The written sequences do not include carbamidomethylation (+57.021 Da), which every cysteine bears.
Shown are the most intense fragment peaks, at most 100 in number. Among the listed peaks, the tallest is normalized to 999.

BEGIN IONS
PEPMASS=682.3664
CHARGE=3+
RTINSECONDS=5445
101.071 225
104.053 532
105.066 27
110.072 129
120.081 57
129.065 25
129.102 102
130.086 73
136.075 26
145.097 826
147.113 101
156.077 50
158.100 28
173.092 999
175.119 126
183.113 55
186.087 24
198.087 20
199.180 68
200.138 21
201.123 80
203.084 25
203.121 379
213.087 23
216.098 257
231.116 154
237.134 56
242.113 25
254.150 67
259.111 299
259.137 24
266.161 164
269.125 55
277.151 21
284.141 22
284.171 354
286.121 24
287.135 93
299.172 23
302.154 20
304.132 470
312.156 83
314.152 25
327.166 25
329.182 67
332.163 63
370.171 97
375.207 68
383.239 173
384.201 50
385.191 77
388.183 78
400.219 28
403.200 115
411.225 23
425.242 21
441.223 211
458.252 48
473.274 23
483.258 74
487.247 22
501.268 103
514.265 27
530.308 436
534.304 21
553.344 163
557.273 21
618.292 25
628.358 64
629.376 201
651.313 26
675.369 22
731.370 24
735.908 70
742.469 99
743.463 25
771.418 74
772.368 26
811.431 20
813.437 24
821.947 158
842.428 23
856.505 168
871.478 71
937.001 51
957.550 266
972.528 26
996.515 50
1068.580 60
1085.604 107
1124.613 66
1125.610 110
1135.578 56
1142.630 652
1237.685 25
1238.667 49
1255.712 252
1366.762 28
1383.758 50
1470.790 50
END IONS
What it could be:
1. TAMVTASQLGQTNLVFVHK 99%
Formula: C90H149N25O27S
Monoisotopic mass: 2044.0775 Da
Mass error: -0.1 ppm
Intensity explained: 81%
Backbone bonds with an ion: 18 of 18
Stretches of unproven order: none
Ion assignments:
m/z 101.071: imm Q
m/z 104.053: imm M
m/z 110.072: imm H
m/z 120.081: imm F
m/z 129.102: y1-H2O
m/z 130.086: y1-NH3
m/z 145.097: a2
m/z 147.113: y1
m/z 173.092: b2
m/z 183.113: int(VT-H2O)
m/z 186.087: int(GQ)
m/z 198.087: int(SQ-H2O)
m/z 201.123: int(VT)
m/z 203.084: int(AM)
m/z 203.121: int(MV-CO)
m/z 216.098: int(SQ)
m/z 231.116: int(MV)
m/z 237.134: int(VH)
m/z 266.161: y2-H2O
m/z 269.125: int(ASQ-H2O)
m/z 284.171: y2
m/z 286.121: b3-H2O
m/z 287.135: int(ASQ)
m/z 299.172: int(QLG)
m/z 302.154: int(AMV)
m/z 304.132: b3
m/z 314.152: int(MVT-H2O)
m/z 329.182: int(SQL)
m/z 332.163: int(MVT)
m/z 375.207: a4
m/z 383.239: y3
m/z 384.201: int(FVH)
m/z 385.191: b4-H2O
m/z 388.183: int(TASQ)
m/z 400.219: int(ASQL)
m/z 403.200: b4
m/z 530.308: y4
m/z 534.304: y9-H2O++
m/z 557.273: b6-H2O
m/z 628.358: y11++
m/z 629.376: y5
m/z 735.908: y13++
m/z 742.469: y6
m/z 771.418: y14++
m/z 772.368: b8-H2O
m/z 813.437: y15-NH3++
m/z 821.947: y15++
m/z 856.505: y7
m/z 871.478: y16++
m/z 937.001: y17++
m/z 957.550: y8
m/z 972.528: y18++
m/z 1068.580: y9-NH3
m/z 1085.604: y9
m/z 1124.613: y10-H2O
m/z 1125.610: y10-NH3
m/z 1142.630: y10
m/z 1255.712: y11
m/z 1383.758: y12
m/z 1470.790: y13

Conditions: The sample was obtained from Homo sapiens. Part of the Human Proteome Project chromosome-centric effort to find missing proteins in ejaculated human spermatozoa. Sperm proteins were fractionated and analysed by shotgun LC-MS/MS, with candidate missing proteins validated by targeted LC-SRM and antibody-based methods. Conditions of this sample: material: ejaculated spermatozoa. Digestion protease: trypsin. MS2 fragmentation method: HCD.